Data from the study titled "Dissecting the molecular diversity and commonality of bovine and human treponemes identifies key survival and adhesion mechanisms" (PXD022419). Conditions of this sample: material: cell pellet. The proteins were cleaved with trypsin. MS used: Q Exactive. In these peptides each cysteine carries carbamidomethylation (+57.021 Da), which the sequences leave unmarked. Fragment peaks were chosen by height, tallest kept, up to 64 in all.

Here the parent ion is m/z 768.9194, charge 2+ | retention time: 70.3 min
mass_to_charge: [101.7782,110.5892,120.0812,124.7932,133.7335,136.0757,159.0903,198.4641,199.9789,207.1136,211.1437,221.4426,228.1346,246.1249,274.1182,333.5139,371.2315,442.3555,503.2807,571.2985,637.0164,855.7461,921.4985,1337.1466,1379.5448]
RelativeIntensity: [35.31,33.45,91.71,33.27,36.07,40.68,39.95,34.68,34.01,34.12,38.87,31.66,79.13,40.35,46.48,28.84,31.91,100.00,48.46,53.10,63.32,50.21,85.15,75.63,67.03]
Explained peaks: y4+ at 503.2807 | y8+ at 921.4985 | b2+ +LN at 228.1346 | y3-NH3+ at 371.2315 | Imm-F at 120.0812
Top candidate: LNSSTIASFIDQIK
Confidence: 60%
Measured neutral mass: 1535.824 Da